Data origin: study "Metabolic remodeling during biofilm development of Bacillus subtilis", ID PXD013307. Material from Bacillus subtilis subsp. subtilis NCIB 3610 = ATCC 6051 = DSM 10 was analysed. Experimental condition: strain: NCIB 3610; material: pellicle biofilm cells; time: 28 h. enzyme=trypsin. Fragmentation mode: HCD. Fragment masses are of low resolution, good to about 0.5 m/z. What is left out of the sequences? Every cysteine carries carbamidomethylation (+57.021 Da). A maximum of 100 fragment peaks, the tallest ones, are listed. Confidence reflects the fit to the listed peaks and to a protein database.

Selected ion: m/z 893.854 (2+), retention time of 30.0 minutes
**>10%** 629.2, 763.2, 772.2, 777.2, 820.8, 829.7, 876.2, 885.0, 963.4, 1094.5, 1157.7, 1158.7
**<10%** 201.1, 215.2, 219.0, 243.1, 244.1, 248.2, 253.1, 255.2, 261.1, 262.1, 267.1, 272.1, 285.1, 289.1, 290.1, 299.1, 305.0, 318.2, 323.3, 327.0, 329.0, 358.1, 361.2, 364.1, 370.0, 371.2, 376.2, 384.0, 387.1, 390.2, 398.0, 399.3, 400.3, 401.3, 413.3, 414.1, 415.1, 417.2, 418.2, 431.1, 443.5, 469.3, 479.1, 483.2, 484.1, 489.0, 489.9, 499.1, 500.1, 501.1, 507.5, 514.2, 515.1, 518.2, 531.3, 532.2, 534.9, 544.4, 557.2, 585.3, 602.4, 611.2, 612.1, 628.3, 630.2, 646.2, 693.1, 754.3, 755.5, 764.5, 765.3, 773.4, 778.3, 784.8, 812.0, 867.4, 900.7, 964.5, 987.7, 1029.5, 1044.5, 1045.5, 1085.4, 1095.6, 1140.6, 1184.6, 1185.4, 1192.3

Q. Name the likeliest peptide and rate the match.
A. AGCSMADMADMQQTNR (99%)

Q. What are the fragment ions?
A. 390.2 [y3], 518.2 [y4], 646.2 [y5], 777.2 [y6], 963.4 [y8], 1094.5 [y9], 829.7 [y14^2], 376.2 [b4], 693.1 [b7], 629.2 [y5-17], 820.8 [y14-18^2], 358.1 [b4-18], 261.1 [a3], 479.1 [a5], 289.1 [b3 or y2], 885.0 [parent-18^2], 630.2 [y5-17 iso1], 778.3 [y6 iso1], 964.5 [y8 iso1], 1095.6 [y9 iso1]

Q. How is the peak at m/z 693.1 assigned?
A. mz=693.1; ion=b7; description=the first 7 residues (AGCSMAD), charge 1+

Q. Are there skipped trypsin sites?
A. There are none.

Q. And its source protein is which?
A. Quinolinate synthase (nadA, Q9KWZ1), residues 108 to 123.

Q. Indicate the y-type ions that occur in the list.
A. y3, y4, y5, y6, y8, y9 and y14.